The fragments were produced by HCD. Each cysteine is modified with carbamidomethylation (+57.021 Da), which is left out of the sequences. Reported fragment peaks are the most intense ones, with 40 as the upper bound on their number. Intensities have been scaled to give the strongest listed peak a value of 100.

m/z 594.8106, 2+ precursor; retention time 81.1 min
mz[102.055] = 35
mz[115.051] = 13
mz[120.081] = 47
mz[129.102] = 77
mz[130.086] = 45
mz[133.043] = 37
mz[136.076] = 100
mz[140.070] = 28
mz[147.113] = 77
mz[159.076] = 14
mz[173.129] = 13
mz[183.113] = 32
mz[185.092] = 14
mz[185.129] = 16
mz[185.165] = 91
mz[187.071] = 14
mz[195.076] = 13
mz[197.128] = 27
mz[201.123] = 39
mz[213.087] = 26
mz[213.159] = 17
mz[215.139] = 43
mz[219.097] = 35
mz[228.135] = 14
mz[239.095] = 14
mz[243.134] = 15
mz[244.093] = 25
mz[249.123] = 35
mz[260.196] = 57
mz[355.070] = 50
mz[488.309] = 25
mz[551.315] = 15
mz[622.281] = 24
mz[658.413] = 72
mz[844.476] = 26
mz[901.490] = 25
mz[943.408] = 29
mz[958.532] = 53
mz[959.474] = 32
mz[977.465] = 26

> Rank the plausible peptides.
ETGGGEGIEVLK
P(correct): 99%
Lower-ranked matches: none

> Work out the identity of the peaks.
a1: 102.055
y1-H2O: 129.102
y1-NH3: 130.086
y1: 147.113
b2-H2O: 213.087
GGE internal: 244.093
y2: 260.196
y4: 488.309
y6: 658.413
y8: 844.476
y9: 901.490